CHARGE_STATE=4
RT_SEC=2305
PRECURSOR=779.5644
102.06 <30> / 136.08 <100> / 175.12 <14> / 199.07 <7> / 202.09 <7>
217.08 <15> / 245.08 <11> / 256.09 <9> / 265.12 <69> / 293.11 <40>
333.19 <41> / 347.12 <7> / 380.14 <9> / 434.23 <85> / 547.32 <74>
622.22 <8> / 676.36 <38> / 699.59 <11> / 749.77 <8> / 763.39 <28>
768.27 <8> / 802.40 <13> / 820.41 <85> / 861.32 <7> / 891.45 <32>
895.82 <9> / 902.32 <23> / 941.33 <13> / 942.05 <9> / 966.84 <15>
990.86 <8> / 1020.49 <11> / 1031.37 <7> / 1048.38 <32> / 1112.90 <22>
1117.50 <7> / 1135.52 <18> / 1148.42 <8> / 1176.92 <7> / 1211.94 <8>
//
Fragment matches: {"imm. E": 102.06, "imm. Y": 136.08, "y1": 175.12, "int ES-H2O": 199.07, "int ES": 217.08, "int DE": 245.08, "a2": 265.12, "b2": 293.11, "y3": 333.19, "int C(cam)W": 347.12, "b3": 380.14, "y4": 434.23, "y5": 547.32, "b5-NH3": 622.22, "y6": 676.36, "y7": 763.39, "b13²⁺": 768.27, "y8-H2O": 802.40, "y8": 820.41, "b14²⁺": 861.32, "y9": 891.45, "b15²⁺": 941.33, "b16²⁺": 990.86, "y10": 1020.49, "b17²⁺": 1048.38, "b18²⁺": 1112.90, "y11-H2O": 1117.50, "y11": 1135.52, "b19²⁺": 1148.42, "b20²⁺": 1176.92, "b21-NH3²⁺": 1211.94}
Plausible peptides:
1. YESMQC(cam)HGSTGHC(cam)WC(cam)VDEAGSELTGTR (confidence 0.99)
Formula: C125H187N39O47S4; Calculated mass: 3114.2324 Da; Mass error: -1.3 ppm; Explained intensity: 90%; Backbone bonds with an ion: 15 of 26; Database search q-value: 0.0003; Order not fixed by the main ion series: Y1-E2, M4-C13, G25-T26

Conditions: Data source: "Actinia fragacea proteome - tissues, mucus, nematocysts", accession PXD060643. Biological source: Actinia fragacea. Experimental condition: extract: SDT buffer protein extract, trypsin digest. The proteins were cleaved with trypsin. The peptides were measured on Q Exactive HF.